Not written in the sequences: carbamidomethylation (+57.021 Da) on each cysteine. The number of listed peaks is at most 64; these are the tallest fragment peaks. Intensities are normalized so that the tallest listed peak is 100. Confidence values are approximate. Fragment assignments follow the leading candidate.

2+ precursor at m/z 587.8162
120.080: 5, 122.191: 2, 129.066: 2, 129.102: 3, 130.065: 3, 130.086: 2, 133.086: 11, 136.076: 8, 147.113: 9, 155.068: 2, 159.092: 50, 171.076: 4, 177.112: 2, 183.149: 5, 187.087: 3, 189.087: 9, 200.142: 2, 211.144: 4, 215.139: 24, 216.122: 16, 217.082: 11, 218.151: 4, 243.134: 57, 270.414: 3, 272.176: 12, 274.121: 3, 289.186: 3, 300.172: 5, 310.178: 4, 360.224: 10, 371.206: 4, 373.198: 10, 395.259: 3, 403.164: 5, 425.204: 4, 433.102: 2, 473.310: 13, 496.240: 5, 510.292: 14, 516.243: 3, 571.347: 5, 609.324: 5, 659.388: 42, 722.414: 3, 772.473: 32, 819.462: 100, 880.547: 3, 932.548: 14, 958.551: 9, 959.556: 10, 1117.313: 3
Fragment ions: y1 +K at 147.113, y2 +A at 218.151, y3 +A at 289.186, y4 +A at 360.224, y5 +L at 473.310, y6 +W at 659.388, y7 +L at 772.473, y8 +W at 958.551, b2 +TD at 217.082, b3 +W at 403.164, b4 +L at 516.243, y1-H2O at 129.102, y1-NH3 at 130.086, y2-H2O at 200.142, a2 at 189.087, internal-WLA at 371.206, imm. W at 159.092, y8 M+1 at 959.556
Top candidate: TDWLWLAAAK (0.99)
Formula: C57H83N13O14
Monoisotopic mass: 1173.6182 Da
Cleavages seen: 8 of 9
Precursor neutral mass: 1173.618 Da
Stretches of unproven order: T1-D2

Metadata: The study's record names Spodoptera frugiperda and Trichoplusia ni. Sample conditions: strain: High Five; material: cells; extract: tryptic peptides, high pH reversed-phase prefractionated; method: MaxQuant Andromeda peak list, HCD FTMS. The peptides come from proteins digested with trypsin. Multiply charged fragments may be listed at their singly charged m/z, since the data were charge-deconvoluted.